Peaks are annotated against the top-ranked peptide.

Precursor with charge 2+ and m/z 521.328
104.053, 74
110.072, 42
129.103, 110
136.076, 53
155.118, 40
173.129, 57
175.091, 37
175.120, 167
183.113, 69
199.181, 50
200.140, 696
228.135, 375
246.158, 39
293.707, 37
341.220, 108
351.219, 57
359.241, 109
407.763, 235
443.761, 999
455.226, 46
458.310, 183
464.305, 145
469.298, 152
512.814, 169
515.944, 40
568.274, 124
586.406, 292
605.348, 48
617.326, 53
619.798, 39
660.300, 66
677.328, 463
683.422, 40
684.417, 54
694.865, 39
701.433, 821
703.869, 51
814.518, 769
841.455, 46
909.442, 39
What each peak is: 175.120 (y1 +R), 246.158 (y2 +A), 359.241 (y3 +I), 458.310 (y4 +V), 586.406 (y5 +K), 293.707 (y5(2+)), 701.433 (y6 +D), 351.219 (y6(2+)), 814.518 (y7 +I), 407.763 (y7(2+)), 464.305 (y8(2+) +L), 228.135 (b2 +NL), 341.220 (b3 +I), 200.140 (a2), 512.814 (parent-17(2+))
Candidates, best first:
1. NLIDKVIAR (firm)
Molecular formula: C46H84N14O13
Calculated mass: 1040.6342 Da
Intensity explained: 60%
Source protein: GTP pyrophosphokinase (relA, Q72AB4)
Neutral mass: 1040.641 Da

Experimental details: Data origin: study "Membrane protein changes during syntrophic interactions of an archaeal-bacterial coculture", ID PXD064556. The study covers Nitratidesulfovibrio vulgaris str. Hildenborough and Methanococcus maripaludis S2. Sample details: material: whole cells; medium: CCMA medium, anaerobic, 37 °C; time: stationary phase. Peptides were produced with trypsin as the protease. Data were collected with HCD fragmentation on Orbitrap Exploris 480.